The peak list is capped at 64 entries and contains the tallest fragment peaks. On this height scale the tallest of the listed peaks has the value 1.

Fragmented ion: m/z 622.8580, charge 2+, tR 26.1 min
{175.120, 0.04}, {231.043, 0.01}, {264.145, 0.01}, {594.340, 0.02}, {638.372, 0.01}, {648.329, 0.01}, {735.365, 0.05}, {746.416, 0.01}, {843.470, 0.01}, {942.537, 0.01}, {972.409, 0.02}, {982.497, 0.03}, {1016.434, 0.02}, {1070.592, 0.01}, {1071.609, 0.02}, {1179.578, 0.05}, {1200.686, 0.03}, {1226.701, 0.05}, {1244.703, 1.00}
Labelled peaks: 175.120 -> y1+ | 746.416 -> y7+ | 843.470 -> b8+ | 942.537 -> b9+ | 1070.592 -> b10+ | 1244.703 -> prec+
ID: LTQRSSGLVQR (prob. 90%)
Modified residues: none
Elemental formula: C51H93N19O17
Theoretical neutral mass: 1243.6997 Da
Error: +1.4 ppm
Matched intensity: 77%
Protein's organism: Homo sapiens
Measured neutral mass: 1243.701 Da
Stretches of unproven order: L1-R4, S5-L8

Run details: The sample was taken from Homo sapiens. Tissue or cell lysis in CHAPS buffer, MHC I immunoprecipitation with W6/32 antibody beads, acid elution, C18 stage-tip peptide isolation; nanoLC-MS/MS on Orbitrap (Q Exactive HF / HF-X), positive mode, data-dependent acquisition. Take into account that no protease digestion was applied to these peptides.